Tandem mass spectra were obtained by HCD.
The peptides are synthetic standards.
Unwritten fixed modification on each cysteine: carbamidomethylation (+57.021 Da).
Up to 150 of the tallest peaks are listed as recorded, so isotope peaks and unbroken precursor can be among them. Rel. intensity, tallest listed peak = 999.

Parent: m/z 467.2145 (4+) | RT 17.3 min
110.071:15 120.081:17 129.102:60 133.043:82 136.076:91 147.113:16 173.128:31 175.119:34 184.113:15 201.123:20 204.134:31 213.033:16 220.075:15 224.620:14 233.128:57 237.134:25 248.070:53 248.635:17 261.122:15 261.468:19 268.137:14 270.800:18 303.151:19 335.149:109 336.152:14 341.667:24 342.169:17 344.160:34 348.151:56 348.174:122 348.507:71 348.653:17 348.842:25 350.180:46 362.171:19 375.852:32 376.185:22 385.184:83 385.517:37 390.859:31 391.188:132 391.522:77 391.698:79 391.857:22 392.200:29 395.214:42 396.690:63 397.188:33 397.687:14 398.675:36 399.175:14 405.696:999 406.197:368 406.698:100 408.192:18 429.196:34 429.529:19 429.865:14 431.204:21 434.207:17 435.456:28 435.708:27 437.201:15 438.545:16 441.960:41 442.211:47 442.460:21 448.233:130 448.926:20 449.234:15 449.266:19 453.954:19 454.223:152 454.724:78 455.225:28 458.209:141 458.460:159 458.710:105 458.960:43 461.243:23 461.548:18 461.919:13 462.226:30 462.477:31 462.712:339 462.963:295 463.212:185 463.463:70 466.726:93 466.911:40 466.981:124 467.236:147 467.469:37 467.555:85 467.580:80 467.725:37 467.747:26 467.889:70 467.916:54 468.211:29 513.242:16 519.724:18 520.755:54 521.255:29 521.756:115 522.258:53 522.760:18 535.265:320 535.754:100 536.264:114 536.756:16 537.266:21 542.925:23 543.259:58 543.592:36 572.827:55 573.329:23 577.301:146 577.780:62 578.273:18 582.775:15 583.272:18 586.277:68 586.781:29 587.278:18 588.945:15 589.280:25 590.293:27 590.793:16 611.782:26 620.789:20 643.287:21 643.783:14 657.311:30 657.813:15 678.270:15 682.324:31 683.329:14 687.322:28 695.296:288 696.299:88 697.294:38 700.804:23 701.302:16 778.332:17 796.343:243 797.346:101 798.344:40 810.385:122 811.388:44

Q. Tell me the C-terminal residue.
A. R, arginine.

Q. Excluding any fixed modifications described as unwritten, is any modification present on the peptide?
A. None to report.

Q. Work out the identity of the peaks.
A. [(175.119, "y1 +R"), (335.149, "y2 +C"), (448.233, "y3 +I"), (224.620, "y3^2"), (535.265, "y4 +S"), (268.137, "y4^2"), (695.296, "y5 +C"), (348.151, "y5^2"), (796.343, "y6 +T"), (398.675, "y6^2"), (395.214, "b3 +RTH"), (248.635, "b4^2 +T"), (682.324, "b6 +GE"), (341.667, "b6^2"), (810.385, "b7 +Q"), (405.696, "b7^2"), (270.800, "b7^3"), (454.223, "b8^2 +P"), (303.151, "b8^3"), (535.754, "b9^2 +Y"), (586.277, "b10^2 +T"), (391.188, "b10^3"), (431.204, "y3-NH3"), (678.270, "y5-NH3"), (778.332, "y6-H2O"), (519.724, "y8-H2O^2"), (396.690, "b7-H2O^2"), (700.804, "b12-H2O^2"), (462.712, "p-H2O^4"), (462.963, "p-NH3^4"), (173.128, "internal-SI-CO"), (201.123, "internal-SI"), (220.075, "internal-CS-CO"), (233.128, "internal-PY-CO"), (248.070, "internal-CS"), (261.122, "internal-PY"), (344.160, "internal-PYT-H2O"), (362.171, "internal-PYT"), (110.071, "Imm-H"), (133.043, "Imm-C(cam)"), (136.076, "Imm-Y"), (336.152, "y2 13C"), (342.169, "b6^2 13C"), (348.653, "y5^2 13C"), (391.522, "b10^3 13C"), (391.857, "b10^3 13C2"), (399.175, "y6^2 13C"), (406.197, "b7^2 13C"), (406.698, "b7^2 13C2"), (449.234, "y3 13C"), (454.724, "b8^2 13C"), (455.225, "b8^2 13C2"), (463.212, "p-NH3^4 13C"), (463.463, "p-NH3^4 13C2"), (536.264, "y4 13C"), (537.266, "y4 13C2"), (586.781, "b10^2 13C"), (587.278, "b10^2 13C2"), (683.329, "b6 13C"), (696.299, "y5 13C"), (701.302, "b12-H2O^2 13C"), (797.346, "y6 13C"), (798.344, "y6 13C2"), (811.388, "b7 13C")]

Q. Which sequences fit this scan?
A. RTHTGEQPYTCSICR (99%)